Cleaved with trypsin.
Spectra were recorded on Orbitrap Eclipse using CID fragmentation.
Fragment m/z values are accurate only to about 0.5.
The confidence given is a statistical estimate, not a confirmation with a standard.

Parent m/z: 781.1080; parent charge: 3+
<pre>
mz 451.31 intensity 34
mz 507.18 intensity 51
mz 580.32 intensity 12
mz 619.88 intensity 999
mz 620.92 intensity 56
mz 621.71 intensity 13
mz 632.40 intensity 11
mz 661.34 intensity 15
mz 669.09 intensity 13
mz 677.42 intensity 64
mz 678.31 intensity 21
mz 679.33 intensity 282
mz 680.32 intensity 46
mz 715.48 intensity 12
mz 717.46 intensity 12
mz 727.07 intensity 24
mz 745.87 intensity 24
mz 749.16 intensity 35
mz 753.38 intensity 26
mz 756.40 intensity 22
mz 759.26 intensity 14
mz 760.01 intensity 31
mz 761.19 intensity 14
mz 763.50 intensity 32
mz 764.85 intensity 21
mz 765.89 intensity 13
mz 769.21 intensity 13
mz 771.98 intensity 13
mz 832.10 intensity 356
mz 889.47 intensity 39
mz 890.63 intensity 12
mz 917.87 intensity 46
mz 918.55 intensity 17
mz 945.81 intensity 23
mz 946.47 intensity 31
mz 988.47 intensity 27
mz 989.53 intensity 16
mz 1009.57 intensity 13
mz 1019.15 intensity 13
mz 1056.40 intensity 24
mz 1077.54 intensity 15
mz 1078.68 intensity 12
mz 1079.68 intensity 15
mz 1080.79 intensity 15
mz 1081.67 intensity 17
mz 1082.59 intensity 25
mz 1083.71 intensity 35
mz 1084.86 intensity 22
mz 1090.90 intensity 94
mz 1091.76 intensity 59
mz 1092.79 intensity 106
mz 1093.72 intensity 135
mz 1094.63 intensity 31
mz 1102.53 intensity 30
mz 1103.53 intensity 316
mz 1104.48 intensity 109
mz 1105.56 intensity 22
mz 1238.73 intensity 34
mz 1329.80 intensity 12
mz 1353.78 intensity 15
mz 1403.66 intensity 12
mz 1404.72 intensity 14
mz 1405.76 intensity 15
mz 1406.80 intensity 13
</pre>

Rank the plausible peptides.
[TMTpro]-SDGDPIVDPEK[TMTpro]EK[TMTpro]
Match probability: 0.99

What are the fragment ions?
451.31: y1 +K[TMTpro]; 1238.73: y5; 619.88: y5^2+; 1353.78: y6 +D; 677.42: y6^2+; 727.07: y7^2+ +V; 832.10: y9^2+ +PI; 507.18: b2 +[TMTpro]-SD; 679.33: b4 +GD; 988.47: b7 +PIV; 1103.53: b8 +D; 946.47: b12^2+; 680.32: b4 isotope; 989.53: b7 isotope; 1104.48: b8 isotope

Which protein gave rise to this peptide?
SWI/SNF complex subunit SMARCC2 (SMARCC2, Q8TAQ2), residues 813 to 825.

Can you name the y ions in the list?
y1, y5, y6, y7 and y9.

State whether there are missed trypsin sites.
Total missed: 1 (after K11).